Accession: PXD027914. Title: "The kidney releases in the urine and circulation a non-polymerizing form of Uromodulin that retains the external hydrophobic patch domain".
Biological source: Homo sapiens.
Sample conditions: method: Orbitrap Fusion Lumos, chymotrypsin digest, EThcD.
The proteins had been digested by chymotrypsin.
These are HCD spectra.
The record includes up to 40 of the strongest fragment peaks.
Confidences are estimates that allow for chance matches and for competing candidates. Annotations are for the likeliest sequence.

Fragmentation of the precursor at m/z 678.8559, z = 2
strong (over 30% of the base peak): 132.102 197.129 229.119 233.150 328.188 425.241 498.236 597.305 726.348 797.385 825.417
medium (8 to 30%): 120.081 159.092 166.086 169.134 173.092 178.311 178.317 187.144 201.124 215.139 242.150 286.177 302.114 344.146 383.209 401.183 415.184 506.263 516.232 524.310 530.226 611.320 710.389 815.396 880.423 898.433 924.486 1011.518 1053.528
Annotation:
- y1 +L, 132.10
- y2 +T, 233.15
- b2 +LD, 229.12
- b3 +V, 328.19
- b4 +P, 425.24
- b5 +V, 524.31
- b6 +W, 710.39
- b7 +D, 825.42
- b8 +V, 924.49
- b9 +E, 1053.53
- y2-H2O, 215.14
- y3-H2O, 286.18
- y7-H2O, 815.40
- y9-H2O, 1011.52
- a2, 201.12
- internal VP-CO, 169.13
- internal AT, 173.09
- internal VP, 197.13
- internal WD, 302.11
- internal DVE, 344.15
- internal PVW, 383.21
- internal VWD, 401.18
- internal DVEA, 415.18
- internal PVWD, 498.24
- internal WDVE, 530.23
- internal PVWDV, 597.31
- internal PVWDVE, 726.35
- W immonium, 159.09
Top hit: LDVPVWDVEATL (confidence 0.99)
Modifications: none
Formula: C63H97N13O20
Calculated monoisotopic mass: 1355.6973 Da
Mass error: -0.0 ppm
Bond coverage: 10 of 11
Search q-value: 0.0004
Observed mass: 1355.697 Da
Cleavage: one end was not made by the enzyme
Stretches of unproven order: L1-D2